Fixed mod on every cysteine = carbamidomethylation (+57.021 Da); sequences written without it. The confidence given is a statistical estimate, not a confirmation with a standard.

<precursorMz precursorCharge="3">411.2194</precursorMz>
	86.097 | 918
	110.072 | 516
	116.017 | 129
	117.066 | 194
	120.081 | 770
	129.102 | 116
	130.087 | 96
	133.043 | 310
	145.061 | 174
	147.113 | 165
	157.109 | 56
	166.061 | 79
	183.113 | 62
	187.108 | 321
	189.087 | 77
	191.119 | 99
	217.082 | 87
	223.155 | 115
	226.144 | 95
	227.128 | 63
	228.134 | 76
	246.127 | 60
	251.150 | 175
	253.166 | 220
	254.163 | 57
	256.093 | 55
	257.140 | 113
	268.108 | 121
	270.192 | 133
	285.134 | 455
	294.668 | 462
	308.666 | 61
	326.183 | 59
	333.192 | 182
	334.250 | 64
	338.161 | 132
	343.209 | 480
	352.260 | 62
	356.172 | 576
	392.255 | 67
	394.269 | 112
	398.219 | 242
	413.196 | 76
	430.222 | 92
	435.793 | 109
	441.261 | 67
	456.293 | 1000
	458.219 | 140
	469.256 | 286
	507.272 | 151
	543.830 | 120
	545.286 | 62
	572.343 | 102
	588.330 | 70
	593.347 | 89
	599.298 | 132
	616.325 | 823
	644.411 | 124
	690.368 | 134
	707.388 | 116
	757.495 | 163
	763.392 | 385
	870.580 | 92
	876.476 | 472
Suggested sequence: AFHLFCLRPA
Estimated confidence: 99%
Alternatives: none in contention
Molecular formula: C58H86N16O12S | Precursor error: +2.6 ppm | Intensity explained: 69% | Source protein: Tyrosine-protein kinase BAZ1B (BAZ1B, Q9UIG0) | Organism: Homo sapiens | Precursor neutral mass: 1230.636 Da
Peak assignments: 456.293 (y4+), 86.097 (imm. L/I), 616.325 (b5+), 120.081 (imm. F), 356.172 (b3+), 110.072 (imm. H), 343.209 (y3+), 876.476 (y7+), 285.134 (int(FH)), 763.392 (y6+), 187.108 (y2+), 133.043 (imm. C(cam)), 469.256 (b4+), 398.219 (int(FHL)), 251.150 (int(HL)), 507.272 (y8++), 270.192 (int(LR)), 599.298 (y5-NH3+), 338.161 (b3-H2O+), 223.155 (int(HL-CO)), 257.140 (int(FH-CO)), 191.119 (a2+), 430.222 (int(CLR)), 588.330 (a5+), 441.261 (a4+), 545.286 (int(FHLF)), 308.666 (b5++), 326.183 (y3-NH3+), 254.163 (int(RP))

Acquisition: The biological source of the sample is Homo sapiens. Recorded for this sample: strain: U2OS; treatment: untreated; time: 0 h; extract: His10-SUMO-2 conjugate purification (denaturing). Method used for fragmentation: HCD.